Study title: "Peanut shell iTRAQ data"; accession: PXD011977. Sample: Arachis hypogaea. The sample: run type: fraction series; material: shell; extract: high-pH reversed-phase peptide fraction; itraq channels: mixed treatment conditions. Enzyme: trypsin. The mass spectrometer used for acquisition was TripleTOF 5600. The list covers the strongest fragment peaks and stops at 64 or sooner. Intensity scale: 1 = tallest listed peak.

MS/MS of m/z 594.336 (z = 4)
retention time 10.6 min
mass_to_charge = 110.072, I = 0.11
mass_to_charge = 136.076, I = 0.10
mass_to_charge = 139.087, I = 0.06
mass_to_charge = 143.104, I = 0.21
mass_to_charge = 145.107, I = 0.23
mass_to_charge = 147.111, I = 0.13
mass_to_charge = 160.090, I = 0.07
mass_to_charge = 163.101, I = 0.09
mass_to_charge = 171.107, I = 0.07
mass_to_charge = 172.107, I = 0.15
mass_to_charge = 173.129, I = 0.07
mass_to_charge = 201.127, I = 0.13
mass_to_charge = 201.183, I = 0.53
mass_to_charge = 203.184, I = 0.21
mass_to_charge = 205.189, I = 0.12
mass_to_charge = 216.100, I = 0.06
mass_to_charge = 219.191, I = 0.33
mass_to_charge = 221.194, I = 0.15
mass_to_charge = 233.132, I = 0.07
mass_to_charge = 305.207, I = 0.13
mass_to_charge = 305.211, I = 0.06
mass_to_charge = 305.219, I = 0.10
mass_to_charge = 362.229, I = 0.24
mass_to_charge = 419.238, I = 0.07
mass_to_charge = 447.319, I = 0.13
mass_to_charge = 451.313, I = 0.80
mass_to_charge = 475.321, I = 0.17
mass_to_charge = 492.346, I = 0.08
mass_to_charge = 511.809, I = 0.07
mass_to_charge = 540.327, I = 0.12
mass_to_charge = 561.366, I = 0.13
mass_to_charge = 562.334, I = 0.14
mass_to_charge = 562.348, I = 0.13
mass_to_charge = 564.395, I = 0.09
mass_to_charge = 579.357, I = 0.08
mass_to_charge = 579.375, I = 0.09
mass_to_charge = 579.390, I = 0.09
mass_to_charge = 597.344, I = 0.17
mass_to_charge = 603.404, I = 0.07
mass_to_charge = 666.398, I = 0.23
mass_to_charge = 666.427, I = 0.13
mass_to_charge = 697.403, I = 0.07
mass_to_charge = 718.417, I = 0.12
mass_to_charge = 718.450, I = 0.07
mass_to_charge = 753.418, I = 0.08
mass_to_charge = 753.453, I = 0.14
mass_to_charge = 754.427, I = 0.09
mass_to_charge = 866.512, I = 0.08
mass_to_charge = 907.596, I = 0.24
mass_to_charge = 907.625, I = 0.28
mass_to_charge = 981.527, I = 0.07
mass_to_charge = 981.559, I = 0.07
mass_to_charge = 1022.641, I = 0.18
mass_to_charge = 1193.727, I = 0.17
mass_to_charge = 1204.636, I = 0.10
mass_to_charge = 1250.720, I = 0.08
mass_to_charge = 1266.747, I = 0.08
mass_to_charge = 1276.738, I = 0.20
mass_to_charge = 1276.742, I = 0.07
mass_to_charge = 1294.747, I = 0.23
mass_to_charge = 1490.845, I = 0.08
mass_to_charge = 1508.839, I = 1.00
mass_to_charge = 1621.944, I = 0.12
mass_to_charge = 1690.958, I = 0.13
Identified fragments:
| m/z | ion |
|---|---|
| 216.10 | int(NT) |
| 305.21 | cleaved tag |
| 362.23 | b(1) |
| 447.32 | a(2) |
| 451.31 | y(1) |
| 475.32 | b(2) |
| 511.81 | b(4)²⁺ |
| 540.33 | b(5)²⁺ |
| 561.37 | y(2)-H2O |
| 562.35 | y(2)-NH3 |
| 579.38 | y(2) |
| 597.34 | b(6)²⁺ |
| 666.40 | y(3) |
| 697.40 | b(8)²⁺ |
| 753.45 | y(4) |
| 866.51 | y(5) |
| 907.63 | b(3) |
| 981.56 | y(6) |
| 1022.64 | b(4) |
| 1193.73 | b(6) |
| 1266.75 | a(7) |
| 1276.74 | b(7)-H2O |
| 1294.75 | b(7) |
| 1490.85 | b(9)-H2O |
| 1508.84 | b(9) |
| 1621.94 | b(10) |
| 1690.96 | b(11)-H2O |
Candidates, best first:
  [iTRAQ8plex]-GLK[iTRAQ8plex]N[Deamidated]GNTVDLSSQK[iTRAQ8plex], probability 0.98
Monoisotopic mass: 2373.3632 Da | Share of listed intensity explained: 52% | Backbone bonds with an ion: 13 of 13 | Neutral mass: 2373.315 Da | Order taken from the database: none